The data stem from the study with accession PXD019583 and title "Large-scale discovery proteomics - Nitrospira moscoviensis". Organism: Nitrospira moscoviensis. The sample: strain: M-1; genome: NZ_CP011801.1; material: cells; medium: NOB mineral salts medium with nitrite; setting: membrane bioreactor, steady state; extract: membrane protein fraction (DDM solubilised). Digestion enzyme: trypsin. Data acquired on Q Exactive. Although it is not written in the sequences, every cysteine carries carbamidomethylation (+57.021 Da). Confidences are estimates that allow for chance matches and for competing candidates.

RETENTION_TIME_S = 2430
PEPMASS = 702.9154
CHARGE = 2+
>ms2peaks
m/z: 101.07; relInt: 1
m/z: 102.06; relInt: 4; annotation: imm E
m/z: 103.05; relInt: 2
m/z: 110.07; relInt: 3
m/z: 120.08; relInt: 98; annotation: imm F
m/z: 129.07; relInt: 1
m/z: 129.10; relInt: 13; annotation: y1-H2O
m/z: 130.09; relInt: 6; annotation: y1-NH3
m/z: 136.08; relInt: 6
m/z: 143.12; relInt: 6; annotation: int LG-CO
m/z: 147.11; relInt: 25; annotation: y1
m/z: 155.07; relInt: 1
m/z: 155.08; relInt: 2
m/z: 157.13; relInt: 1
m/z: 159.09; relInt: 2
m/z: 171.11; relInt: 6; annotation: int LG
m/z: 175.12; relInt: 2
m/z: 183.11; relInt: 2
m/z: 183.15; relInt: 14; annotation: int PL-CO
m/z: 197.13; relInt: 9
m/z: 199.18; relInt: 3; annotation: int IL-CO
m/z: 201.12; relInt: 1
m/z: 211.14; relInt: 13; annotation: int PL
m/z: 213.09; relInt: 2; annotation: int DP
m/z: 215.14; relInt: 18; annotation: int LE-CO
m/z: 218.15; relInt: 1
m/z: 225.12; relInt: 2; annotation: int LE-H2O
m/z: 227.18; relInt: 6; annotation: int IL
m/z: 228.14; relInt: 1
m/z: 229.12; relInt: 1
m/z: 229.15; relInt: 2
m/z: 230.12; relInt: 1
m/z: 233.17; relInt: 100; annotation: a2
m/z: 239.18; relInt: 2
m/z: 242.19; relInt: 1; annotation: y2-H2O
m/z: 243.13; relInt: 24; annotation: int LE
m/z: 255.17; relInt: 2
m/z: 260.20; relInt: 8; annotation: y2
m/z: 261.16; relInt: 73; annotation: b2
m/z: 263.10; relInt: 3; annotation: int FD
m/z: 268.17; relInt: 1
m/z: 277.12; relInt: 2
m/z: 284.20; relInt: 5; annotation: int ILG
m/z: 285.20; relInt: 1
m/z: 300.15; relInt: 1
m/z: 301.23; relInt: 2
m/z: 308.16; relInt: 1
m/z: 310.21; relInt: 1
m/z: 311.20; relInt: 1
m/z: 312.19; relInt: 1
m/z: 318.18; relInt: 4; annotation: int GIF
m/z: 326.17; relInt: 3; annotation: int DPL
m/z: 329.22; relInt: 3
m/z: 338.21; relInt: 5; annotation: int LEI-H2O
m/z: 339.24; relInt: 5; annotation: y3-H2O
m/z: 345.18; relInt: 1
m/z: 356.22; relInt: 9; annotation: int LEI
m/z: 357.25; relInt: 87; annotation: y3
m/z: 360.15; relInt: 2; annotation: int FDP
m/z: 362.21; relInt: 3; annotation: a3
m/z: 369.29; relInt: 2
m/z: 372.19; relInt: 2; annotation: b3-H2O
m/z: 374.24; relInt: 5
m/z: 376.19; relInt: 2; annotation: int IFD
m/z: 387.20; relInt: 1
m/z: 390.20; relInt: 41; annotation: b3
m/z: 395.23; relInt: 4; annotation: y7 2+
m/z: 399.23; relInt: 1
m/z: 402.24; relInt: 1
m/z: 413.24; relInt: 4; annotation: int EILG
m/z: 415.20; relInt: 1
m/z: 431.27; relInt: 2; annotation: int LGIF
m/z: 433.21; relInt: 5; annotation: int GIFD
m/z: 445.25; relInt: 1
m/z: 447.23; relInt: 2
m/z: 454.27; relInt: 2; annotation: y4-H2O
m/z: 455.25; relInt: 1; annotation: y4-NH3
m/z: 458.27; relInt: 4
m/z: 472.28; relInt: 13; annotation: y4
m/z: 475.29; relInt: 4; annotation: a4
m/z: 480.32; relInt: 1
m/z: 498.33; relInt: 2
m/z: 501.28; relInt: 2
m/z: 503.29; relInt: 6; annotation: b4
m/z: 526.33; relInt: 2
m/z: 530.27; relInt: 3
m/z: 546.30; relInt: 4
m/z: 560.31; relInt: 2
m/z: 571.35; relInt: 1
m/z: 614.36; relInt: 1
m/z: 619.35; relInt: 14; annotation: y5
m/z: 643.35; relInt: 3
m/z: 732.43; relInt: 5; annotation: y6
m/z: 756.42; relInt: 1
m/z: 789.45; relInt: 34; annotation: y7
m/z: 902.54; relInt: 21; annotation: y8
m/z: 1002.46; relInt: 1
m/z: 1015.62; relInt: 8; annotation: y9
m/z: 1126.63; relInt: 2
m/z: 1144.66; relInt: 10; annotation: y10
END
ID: FLEILGIFDPLK 99%
Modifications: none
Explained intensity: 88%
Backbone bonds with an ion: 10 of 11
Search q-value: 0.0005
Protein: Small ribosomal subunit protein bS16 (rpsP, A0A0K2GGK0)
Location: 33-44
Stretches of unproven order: F1-L2